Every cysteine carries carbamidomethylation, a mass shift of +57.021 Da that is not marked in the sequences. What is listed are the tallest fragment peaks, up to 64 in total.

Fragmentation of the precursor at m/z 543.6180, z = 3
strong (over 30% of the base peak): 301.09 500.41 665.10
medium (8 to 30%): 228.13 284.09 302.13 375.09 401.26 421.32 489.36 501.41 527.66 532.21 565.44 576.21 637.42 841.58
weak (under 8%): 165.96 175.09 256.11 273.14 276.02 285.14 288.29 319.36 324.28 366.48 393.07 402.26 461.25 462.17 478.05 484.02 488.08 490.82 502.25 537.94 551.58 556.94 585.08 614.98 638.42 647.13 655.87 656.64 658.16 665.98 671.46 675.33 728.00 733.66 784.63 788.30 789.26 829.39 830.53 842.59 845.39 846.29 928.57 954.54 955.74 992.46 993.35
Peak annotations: [(175.09, "y1"), (273.14, "a2"), (284.09, "b2-NH3"), (288.29, "y2"), (301.09, "b2"), (401.26, "y3"), (402.26, "y3 iso1"), (421.32, "y7(2+)"), (461.25, "b3"), (462.17, "b3 iso1"), (478.05, "y8(2+)"), (489.36, "y12(3+)"), (500.41, "y4"), (501.41, "y4 iso1"), (527.66, "y9(2+)"), (565.44, "b9(2+)"), (576.21, "b4"), (585.08, "y10(2+)"), (614.98, "b10(2+)"), (637.42, "y5"), (638.42, "y5 iso1"), (665.10, "y11(2+)"), (671.46, "b11(2+)"), (675.33, "b5"), (728.00, "b12(2+)"), (784.63, "y6"), (788.30, "b6"), (789.26, "b6 iso1"), (841.58, "y7"), (842.59, "y7 iso1"), (845.39, "b7"), (846.29, "b7 iso1"), (954.54, "y8"), (992.46, "b8"), (993.35, "b8 iso1")]
Proposed peptide: YHCDVLGFHVLLR (confidence 0.99)
PTMs: only the fixed ones
Calculated monoisotopic mass: 1627.8293 Da
Error: +1.7 ppm
Cleavages seen: 12 of 12
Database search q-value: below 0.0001
Source protein: Methylmalonyl-CoA epimerase (H641_01898, U1FEA6)

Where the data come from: The sample analysed here came from Cutibacterium granulosum DSM 20700. Protease used: trypsin. Spectra were acquired by CID fragmentation; the instrument was Orbitrap Fusion Lumos. Fragment tolerance: 0.5 m/z.